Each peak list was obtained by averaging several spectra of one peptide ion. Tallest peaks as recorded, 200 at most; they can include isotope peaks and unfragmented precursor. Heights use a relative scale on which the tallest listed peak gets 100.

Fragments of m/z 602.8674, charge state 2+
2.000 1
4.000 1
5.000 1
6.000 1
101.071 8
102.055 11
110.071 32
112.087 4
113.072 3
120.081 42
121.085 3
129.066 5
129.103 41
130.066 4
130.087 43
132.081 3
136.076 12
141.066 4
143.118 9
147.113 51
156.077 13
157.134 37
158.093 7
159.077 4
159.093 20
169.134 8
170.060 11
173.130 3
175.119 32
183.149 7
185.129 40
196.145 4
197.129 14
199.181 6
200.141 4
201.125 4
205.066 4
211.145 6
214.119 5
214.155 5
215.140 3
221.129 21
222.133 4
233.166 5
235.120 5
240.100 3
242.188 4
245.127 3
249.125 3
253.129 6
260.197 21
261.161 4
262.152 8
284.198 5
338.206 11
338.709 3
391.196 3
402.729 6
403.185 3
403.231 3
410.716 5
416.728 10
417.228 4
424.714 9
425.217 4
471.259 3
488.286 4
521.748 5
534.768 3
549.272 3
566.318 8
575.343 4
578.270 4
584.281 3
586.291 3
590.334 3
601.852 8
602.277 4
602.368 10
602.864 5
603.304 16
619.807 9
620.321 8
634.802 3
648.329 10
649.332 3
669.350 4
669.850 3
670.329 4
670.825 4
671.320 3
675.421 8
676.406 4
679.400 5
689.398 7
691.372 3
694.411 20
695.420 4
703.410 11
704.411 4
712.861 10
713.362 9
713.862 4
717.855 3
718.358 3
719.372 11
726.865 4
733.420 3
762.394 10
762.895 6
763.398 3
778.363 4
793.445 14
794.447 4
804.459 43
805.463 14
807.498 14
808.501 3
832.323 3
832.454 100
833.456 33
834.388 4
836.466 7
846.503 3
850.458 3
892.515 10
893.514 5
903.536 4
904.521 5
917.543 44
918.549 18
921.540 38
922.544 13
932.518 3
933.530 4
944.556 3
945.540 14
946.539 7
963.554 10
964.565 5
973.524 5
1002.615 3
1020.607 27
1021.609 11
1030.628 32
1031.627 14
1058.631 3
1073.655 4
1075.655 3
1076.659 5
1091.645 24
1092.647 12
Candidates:
* LAVNIGLEILK with a sodium ion in place of a proton (+21.982 Da); the site is not settled (99%)
Protein match: Transaldolase B (talB, P0A870)
Location: 77-87
Taxon: Escherichia coli
Assignments: 832.454 -> b8 | 147.113 -> y1 | 917.543 -> a9 | 130.087 -> y1-NH3 | 804.459 -> a8 | 129.103 -> y1-H2O | 185.129 -> b2 | 921.540 -> y8 | 157.134 -> a2 | 833.456 -> b8 iso1 | 1030.628 -> a10 | 1020.607 -> y9 | 1091.645 -> y10 | 260.197 -> y2 | 694.411 -> y6 | 918.549 -> a9 iso1 | 807.498 -> y7 | 945.540 -> b9 | 805.463 -> a8 iso1 | 1031.627 -> a10 iso1 | 922.544 -> y8 iso1 | 1092.647 -> y10 iso1 | 1021.609 -> y9 iso1 | 946.539 -> b9 iso1 | 602.864 -> p++ | 284.198 -> b3 | 904.521 -> y8-NH3 | 695.420 -> y6 iso1 | 242.188 -> y2-H2O | 676.406 -> y6-H2O | 903.536 -> y8-H2O | 808.501 -> y7 iso1 | 1058.631 -> b10

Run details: Origin (species): Escherichia coli. How were the ions fragmented? By HCD.